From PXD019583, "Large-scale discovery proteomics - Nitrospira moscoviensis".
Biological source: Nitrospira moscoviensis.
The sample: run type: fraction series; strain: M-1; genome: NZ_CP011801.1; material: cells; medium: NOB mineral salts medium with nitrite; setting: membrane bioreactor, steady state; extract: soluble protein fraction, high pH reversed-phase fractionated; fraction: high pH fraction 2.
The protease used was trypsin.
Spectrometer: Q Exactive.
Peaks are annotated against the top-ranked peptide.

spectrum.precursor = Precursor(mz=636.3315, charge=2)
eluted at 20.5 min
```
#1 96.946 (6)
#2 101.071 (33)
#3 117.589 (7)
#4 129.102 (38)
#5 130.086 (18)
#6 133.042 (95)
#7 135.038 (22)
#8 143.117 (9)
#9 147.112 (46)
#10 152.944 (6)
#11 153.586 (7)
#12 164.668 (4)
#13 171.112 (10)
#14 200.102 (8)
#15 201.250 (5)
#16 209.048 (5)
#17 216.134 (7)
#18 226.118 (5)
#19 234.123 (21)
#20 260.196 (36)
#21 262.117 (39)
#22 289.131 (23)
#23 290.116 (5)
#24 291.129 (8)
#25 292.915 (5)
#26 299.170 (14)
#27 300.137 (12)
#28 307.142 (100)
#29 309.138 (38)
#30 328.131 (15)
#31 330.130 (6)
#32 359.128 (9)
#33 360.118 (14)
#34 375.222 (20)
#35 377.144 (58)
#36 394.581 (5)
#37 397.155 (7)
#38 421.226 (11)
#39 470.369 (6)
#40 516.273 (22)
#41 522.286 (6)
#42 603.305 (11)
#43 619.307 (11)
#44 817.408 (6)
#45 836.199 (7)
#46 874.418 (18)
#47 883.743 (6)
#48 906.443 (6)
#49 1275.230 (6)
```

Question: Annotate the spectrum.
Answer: 147.112 -> y1 | 516.273 -> y5 | 603.305 -> y6 | 817.408 -> y8 | 874.418 -> y9 | 171.112 -> b2 | 299.170 -> b3 | 129.102 -> y1-H2O | 130.086 -> y1-NH3 | 216.134 -> y2-H2O | 143.117 -> a2 | 101.071 -> imm. Q

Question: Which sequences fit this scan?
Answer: {"VAQVGDVSPGQSK": 0.99}

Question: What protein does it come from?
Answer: Putative 2Fe-2S ferredoxin (NITMOv2_4488, A0A0K2GJR2), residues 7 to 19.